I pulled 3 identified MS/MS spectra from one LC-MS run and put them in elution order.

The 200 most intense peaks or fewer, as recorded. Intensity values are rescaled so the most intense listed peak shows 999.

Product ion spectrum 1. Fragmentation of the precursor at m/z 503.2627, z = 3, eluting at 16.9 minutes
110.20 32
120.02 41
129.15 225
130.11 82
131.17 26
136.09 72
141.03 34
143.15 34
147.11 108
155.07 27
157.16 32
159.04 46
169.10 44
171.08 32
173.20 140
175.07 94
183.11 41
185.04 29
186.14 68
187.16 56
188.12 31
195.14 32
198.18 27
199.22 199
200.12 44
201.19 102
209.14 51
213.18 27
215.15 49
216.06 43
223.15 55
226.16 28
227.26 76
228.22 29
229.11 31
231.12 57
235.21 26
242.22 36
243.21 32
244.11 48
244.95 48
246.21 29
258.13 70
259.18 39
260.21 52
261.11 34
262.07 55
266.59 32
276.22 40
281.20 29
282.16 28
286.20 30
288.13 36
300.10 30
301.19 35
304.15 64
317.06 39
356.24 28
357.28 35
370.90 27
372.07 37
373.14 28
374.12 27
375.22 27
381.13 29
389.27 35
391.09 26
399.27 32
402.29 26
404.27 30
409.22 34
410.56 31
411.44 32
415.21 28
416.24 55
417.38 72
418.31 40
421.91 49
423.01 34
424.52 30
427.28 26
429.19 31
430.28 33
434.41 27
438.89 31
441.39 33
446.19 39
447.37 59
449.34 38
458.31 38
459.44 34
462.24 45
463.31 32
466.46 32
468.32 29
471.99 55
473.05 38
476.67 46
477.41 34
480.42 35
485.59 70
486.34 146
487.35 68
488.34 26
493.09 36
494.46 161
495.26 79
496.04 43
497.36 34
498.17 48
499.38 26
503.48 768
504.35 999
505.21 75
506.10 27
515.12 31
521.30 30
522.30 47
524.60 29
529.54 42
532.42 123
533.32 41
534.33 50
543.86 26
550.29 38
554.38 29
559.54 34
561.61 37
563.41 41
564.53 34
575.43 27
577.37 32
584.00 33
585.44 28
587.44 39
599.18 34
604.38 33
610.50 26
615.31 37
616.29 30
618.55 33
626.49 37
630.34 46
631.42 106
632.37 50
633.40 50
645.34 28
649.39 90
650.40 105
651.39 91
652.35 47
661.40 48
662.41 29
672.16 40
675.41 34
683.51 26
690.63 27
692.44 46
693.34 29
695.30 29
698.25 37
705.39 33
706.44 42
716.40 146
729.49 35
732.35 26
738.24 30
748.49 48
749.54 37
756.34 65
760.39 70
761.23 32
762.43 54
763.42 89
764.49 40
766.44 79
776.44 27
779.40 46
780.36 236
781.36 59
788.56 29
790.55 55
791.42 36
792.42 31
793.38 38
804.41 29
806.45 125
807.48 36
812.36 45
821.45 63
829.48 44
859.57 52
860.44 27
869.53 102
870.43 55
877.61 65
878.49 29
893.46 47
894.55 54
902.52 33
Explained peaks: 175.07 -> y1 +R | 417.38 -> y4 +GGK | 532.42 -> y5 +D | 631.42 -> y6 +V | 760.39 -> y7 +E | 859.57 -> y8 +V | 258.13 -> b2 +KE | 550.29 -> b4 +EY | 649.39 -> b5 +V | 748.49 -> b6 +V | 136.09 -> imm Y | 761.23 -> y7 M+1 | 860.44 -> y8 M+1
Match: KEEYVVEVDGGKR
Estimated probability: 95%
Theoretical neutral mass: 1506.7678 Da; Error: -1.0 ppm; Bonds covered: 8 of 12; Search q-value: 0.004

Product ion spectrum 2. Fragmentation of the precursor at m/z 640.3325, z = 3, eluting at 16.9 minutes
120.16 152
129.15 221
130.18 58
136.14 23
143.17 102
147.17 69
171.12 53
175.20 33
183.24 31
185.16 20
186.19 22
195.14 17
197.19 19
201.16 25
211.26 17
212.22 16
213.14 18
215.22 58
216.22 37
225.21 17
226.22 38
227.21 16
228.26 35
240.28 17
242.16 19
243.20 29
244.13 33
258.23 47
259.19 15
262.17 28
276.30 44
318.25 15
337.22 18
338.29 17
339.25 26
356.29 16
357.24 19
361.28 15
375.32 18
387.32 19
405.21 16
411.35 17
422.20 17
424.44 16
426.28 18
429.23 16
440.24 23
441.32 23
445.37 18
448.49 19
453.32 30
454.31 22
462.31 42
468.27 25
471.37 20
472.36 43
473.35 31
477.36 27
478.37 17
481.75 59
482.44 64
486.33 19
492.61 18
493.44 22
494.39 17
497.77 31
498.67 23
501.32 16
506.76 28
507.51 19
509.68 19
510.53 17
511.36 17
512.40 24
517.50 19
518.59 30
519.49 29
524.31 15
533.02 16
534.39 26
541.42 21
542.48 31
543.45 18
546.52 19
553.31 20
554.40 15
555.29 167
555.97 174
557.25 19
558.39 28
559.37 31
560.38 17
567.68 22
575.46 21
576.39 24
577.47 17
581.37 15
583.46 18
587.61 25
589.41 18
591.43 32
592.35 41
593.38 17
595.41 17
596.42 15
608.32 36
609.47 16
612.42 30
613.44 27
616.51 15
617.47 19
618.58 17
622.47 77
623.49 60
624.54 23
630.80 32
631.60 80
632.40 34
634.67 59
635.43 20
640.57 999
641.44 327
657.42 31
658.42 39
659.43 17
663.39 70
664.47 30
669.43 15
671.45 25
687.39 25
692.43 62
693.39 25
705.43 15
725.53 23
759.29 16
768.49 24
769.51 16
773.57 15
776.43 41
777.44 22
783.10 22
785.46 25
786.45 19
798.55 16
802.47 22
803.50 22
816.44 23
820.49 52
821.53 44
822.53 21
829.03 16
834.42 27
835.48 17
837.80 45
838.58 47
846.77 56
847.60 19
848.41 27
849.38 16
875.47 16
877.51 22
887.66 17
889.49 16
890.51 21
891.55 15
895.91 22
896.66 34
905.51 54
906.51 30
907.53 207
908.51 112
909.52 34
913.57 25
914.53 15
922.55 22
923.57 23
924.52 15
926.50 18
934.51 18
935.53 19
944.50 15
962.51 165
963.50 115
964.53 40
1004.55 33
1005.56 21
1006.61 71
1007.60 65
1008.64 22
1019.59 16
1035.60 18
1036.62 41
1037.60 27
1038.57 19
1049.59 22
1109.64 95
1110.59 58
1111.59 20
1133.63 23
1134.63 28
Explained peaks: 175.20 -> y1 +R | 361.28 -> y3 +SV | 462.31 -> y4 +T | 591.43 -> y5 +E | 692.43 -> y6 +T | 820.49 -> y7 +Q | 907.53 -> y8 +S | 1006.61 -> y9 +V | 1134.63 -> y10 +K | 846.77 -> y15^2 | 228.26 -> b2 +KV | 356.29 -> b3 +Q | 471.37 -> b4 +D | 542.48 -> b5 +A | 671.45 -> b6 +E | 785.46 -> b7 +N | 913.57 -> b8 +K | 524.31 -> b5-18 | 693.39 -> y6 M+1 | 908.51 -> y8 M+1 | 914.53 -> b8 M+1
Match: KVQDAENKVSQTETSVR
Estimated probability: 99%
Theoretical neutral mass: 1917.9756 Da; Error: +0.0 ppm; Bonds covered: 14 of 16; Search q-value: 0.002

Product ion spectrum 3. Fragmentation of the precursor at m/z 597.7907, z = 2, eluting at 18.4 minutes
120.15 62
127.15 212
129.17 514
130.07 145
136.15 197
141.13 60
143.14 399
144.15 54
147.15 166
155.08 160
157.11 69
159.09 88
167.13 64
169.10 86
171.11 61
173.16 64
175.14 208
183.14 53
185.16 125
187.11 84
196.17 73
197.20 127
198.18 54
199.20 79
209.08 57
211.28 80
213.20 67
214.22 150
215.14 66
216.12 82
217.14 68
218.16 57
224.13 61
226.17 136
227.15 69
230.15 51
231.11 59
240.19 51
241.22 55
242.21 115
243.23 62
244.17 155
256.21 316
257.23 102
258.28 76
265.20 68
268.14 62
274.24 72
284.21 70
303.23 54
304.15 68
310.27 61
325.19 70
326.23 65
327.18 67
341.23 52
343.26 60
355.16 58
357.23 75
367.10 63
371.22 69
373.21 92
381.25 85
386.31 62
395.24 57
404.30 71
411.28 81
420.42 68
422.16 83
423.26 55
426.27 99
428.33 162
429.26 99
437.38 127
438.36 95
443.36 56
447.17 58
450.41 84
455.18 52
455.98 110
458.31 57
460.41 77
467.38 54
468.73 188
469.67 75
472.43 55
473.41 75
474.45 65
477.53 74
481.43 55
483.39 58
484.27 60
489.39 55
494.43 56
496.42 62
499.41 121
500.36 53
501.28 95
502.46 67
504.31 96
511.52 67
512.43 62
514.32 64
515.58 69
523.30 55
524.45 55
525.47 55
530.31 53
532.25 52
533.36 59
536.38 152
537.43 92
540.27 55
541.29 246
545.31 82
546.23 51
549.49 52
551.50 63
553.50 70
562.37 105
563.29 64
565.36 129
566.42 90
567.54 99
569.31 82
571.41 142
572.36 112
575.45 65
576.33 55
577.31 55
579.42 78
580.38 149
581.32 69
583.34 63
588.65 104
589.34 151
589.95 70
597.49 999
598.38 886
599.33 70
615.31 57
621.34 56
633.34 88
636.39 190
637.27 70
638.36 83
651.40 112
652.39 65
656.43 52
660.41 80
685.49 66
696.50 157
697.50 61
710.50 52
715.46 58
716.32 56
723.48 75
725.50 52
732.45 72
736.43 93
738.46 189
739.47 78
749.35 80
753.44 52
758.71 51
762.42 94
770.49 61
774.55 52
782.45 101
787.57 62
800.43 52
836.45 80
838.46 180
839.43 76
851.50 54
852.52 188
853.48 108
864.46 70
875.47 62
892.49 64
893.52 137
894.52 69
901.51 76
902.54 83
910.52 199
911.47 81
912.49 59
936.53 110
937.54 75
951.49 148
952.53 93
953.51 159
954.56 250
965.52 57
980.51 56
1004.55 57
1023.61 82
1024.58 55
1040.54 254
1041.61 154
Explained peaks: 175.14 -> y1 +R | 274.24 -> y2 +V | 437.38 -> y3 +Y | 536.38 -> y4 +V | 651.40 -> y5 +D | 738.46 -> y6 +S | 852.52 -> y7 +N | 953.51 -> y8 +T | 1040.54 -> y9 +S | 155.08 -> b2 +GP | 242.21 -> b3 +S | 343.26 -> b4 +T | 157.11 -> y1-18 | 256.21 -> y2-18 | 224.13 -> b3-18 | 325.19 -> b4-18 | 127.15 -> a2 | 136.15 -> imm Y | 739.47 -> y6 M+1 | 853.48 -> y7 M+1 | 1041.61 -> y9 M+1
Match: GPSTNSDVYVR
Estimated probability: 99%
Theoretical neutral mass: 1193.5677 Da; Error: -0.7 ppm; Bonds covered: 9 of 10; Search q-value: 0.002

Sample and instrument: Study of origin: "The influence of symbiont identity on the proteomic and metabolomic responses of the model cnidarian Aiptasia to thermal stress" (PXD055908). The specimen is from Exaiptasia diaphana. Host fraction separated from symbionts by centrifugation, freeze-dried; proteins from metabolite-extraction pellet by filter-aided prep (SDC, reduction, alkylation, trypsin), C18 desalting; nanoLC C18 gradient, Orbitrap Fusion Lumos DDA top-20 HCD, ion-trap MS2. Recorded for this sample: material: host tissue fraction (symbionts removed). The digestion used trypsin. The instrument in this experiment was Orbitrap Fusion Lumos; ions were fragmented by HCD. Expect fragment mass errors of up to 0.5 m/z.